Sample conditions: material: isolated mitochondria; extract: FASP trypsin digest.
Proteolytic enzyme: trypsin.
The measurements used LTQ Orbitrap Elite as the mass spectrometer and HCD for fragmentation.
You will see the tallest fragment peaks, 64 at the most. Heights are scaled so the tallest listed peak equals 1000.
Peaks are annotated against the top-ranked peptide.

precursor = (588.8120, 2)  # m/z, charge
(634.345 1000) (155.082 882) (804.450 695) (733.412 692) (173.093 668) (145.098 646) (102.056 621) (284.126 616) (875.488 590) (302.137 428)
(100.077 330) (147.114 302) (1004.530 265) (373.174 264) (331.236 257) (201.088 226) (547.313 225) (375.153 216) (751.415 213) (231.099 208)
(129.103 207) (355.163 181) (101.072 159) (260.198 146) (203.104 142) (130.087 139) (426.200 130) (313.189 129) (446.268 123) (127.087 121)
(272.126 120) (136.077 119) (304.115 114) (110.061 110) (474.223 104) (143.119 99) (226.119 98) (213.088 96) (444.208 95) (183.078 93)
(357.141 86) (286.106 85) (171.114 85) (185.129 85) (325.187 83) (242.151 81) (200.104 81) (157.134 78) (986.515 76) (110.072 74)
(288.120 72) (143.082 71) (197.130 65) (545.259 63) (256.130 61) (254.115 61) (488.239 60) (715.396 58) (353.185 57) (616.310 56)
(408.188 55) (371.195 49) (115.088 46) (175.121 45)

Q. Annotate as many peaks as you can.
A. {"imm E": 102.056, "int. AA-CO": 115.088, "y1-H2O": 129.103, "y1-NH3": 130.087, "int. AA": 143.082, "int. AV-CO": 143.119, "a2": 145.098, "y1": 147.114, "b2-H2O": 155.082, "int. AL-CO": 157.134, "int. AV": 171.114, "b2": 173.093, "int. EA-H2O": 183.078, "int. AL": 185.129, "int. EA": 201.088, "int. TE-CO": 203.104, "int. TE-H2O": 213.088, "int. TE": 231.099, "int. AAV": 242.151, "int. EAA-H2O": 254.115, "y2": 260.198, "int. EAA": 272.126, "b3-H2O": 284.126, "int. STD-H2O": 286.106, "int. TDA": 288.120, "b3": 302.137, "int. STD": 304.115, "y3": 331.236, "b4-H2O": 355.163, "int. EAAV": 371.195, "b4": 373.174, "int. STDA": 375.153, "b5-H2O": 426.200, "b5": 444.208, "y4": 446.268, "y5": 547.313, "y6": 634.345, "y7-H2O": 715.396, "y7": 733.412, "y8": 804.450, "y9": 875.488, "y10-H2O": 986.515, "y10": 1004.530}

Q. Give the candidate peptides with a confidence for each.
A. ATEAAVSTDALK
Reliability: almost certain, 99%

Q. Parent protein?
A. ATP synthase subunit delta, mitochondrial (ATP16, A0A1D8PUD2), residues 22 to 33.